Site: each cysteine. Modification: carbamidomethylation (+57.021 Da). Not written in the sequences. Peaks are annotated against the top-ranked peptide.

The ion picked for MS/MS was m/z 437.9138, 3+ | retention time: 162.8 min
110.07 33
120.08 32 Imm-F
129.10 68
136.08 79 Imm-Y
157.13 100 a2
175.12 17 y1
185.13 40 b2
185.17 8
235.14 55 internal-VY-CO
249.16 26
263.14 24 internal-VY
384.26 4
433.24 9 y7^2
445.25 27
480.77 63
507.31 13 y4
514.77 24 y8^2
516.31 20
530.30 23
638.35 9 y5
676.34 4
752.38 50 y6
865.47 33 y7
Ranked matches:
1) ALVYLNMFGKR [firm, 99%]
Formula: C61H98N16O14S
Explained intensity: 64%
Protein: Long-chain-fatty-acid--CoA ligase (fadD-II, Q88EB6)
Protein positions: 125-135
Protein's organism: Pseudomonas putida
Residues the ladder does not order: A1-L2, F8-K10

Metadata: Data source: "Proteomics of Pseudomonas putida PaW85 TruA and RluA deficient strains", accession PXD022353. Sample source (organism): Pseudomonas putida KT2440. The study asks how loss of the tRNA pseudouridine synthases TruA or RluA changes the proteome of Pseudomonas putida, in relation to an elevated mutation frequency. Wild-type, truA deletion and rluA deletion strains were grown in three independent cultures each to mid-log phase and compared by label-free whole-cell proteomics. The sample: strain: PaW85 (KT2440 isogenic); material: whole cells; genotype: wild type; medium: M9 glucose + casamino acids; time: mid-log phase. Proteins were subjected to digestion with trypsin. Mass spectrometer used: LTQ Orbitrap XL.